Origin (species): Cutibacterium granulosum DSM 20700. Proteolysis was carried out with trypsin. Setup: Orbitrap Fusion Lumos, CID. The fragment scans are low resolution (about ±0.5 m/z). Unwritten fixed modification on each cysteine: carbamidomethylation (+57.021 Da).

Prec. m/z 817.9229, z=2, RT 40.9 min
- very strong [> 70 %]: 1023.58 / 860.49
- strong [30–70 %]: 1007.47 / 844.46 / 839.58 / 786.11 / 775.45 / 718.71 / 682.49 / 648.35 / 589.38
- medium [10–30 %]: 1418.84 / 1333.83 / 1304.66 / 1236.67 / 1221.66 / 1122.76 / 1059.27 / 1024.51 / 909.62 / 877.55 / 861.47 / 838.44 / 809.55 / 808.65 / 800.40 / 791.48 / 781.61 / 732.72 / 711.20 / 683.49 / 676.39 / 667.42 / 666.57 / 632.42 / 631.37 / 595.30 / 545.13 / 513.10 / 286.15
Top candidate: VWINVYPDRPM[Oxidation]TK, probability 0.99
PTMs: oxidation on M11
Calculated monoisotopic mass: 1633.8286 Da
Mass error: +1.6 ppm
Matched intensity: 37%
Backbone bonds with an ion: 6 of 12
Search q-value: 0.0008
Protein: Large ribosomal subunit protein uL16 (rplP, U1ETN3)
Taxon: Cutibacterium granulosum
Observed mass: 1633.831 Da
Stretches of unproven order: V1-W2, P7-D8, R9-K13
Peak assignments: y5+ at 648.35, y7+ at 860.49, y8+ at 1023.58, y9+ at 1122.76, y10+ at 1236.67, b2+ at 286.15, b6+ at 775.45, y5-NH3+ at 631.37, y11-H2O++ at 666.57, b5-NH3+ at 595.30, y7+ isotope at 861.47, y8+ isotope at 1024.51